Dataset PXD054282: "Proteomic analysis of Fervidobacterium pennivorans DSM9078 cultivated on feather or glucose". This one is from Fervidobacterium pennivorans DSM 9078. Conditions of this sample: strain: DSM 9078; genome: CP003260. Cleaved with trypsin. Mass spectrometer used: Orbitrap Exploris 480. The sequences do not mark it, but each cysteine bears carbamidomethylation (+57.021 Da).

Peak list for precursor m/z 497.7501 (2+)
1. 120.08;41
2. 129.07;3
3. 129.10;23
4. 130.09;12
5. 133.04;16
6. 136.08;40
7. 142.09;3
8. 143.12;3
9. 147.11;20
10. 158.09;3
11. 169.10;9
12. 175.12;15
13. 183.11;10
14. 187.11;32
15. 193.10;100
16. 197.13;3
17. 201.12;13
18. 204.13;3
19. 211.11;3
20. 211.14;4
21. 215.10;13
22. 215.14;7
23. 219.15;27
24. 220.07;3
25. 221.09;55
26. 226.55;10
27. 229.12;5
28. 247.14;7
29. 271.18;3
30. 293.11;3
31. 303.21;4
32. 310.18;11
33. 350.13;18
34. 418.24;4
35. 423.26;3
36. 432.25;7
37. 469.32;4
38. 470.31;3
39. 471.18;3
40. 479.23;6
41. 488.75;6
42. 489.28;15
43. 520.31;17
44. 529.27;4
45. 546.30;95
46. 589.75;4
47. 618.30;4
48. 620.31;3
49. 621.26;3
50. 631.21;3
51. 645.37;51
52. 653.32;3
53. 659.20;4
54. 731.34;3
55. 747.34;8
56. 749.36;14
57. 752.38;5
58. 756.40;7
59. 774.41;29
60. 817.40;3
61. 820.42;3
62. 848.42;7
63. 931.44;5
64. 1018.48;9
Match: GYEVGGGSIR
Estimated confidence: 0.99
Modified residues: none
Chemical formula: C42H67N13O15
Calculated monoisotopic mass: 993.4880 Da
Explained intensity: 56%
Cleavages seen: 6 of 9
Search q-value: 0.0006
Source protein: Aspartate--tRNA ligase (aspS, H9UEJ4)
Location: 469-478
Neutral mass: 993.486 Da
Specificity: one end was not made by the enzyme
Residues the ladder does not order: G1-Y2, G7-I9
Labelled peaks:
ion	m/z
y_1	175.12
y_4	432.25
y_5	489.28
y_6	546.30
y_7	645.37
y_8	774.41
b_2	221.09
b_3	350.13
y_1-NH3	158.09
y_2-NH3	271.18
y_6-NH3	529.27
y_8-H2O	756.40
a_2	193.10
internal SI-H2O	183.11
internal SI	201.12
internal EV-H2O	211.11
internal EV	229.12
internal YE	293.11
imm. Y	136.08